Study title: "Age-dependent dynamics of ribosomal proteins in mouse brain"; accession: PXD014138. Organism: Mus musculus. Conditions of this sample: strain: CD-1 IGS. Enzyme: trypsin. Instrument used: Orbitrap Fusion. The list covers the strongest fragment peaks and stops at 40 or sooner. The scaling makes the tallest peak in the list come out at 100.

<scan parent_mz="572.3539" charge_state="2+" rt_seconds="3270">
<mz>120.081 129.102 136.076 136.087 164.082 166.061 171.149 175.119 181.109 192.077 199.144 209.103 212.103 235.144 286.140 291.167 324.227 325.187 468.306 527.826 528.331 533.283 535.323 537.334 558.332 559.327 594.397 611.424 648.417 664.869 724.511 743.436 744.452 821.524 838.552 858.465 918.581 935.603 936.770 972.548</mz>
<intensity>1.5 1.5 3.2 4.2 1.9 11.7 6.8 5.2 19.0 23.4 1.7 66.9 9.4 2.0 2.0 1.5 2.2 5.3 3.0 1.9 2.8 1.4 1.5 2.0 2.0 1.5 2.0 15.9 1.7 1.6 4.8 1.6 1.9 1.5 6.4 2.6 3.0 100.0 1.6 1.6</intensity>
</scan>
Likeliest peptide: AHPNLPILIR
Confidence: very strong
PTMs: none
Monoisotopic mass: 1142.6924 Da
Intensity explained: 75%
Measured neutral mass: 1142.693 Da
Order taken from the database: A1-H2, P6-I9
Identified fragments:
175.119	y_1
611.424	y_5
724.511	y_6
838.552	y_7
935.603	y_8
468.306	y_8++
209.103	b_2
533.283	b_5
594.397	y_5-NH3
821.524	y_7-NH3
918.581	y_8-NH3
181.109	a_2
212.103	internal PN
324.227	internal LPI
325.187	internal PNL
535.323	internal PNLPI